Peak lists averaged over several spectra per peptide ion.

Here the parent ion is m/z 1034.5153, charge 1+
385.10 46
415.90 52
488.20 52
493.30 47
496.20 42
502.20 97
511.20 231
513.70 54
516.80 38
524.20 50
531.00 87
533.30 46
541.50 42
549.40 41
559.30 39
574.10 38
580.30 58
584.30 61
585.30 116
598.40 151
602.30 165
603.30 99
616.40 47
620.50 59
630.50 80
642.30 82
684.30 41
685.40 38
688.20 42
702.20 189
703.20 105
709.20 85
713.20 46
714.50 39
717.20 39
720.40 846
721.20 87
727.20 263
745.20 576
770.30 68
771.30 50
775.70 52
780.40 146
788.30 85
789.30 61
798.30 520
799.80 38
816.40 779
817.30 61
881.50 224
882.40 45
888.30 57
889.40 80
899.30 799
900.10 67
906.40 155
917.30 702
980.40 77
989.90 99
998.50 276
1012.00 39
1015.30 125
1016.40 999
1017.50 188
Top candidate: GAGEPVSFATV (very high)
Chemical formula: C46H71N11O16; Calculated mass: 1033.5080 Da; Bond coverage: 7 of 10; Taxon: Escherichia coli; Order not shown by the fragments: G1-A2, G3-E4, P5-V6
Matched peaks:
mz,ion
1016.40,prec-H2O
720.40,y7
899.30,b10-H2O
816.40,b9
917.30,b10
745.20,b8
798.30,b9-H2O
727.20,b8-H2O
511.20,b6
702.20,y7-H2O
906.40,y9
598.40,b7
703.20,y7-H2O iso1
788.30,a9
889.40,a10
817.30,b9 iso1

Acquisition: Species: Escherichia coli. Fragmentation was done with CID. Fragment m/z values are accurate only to about 0.5.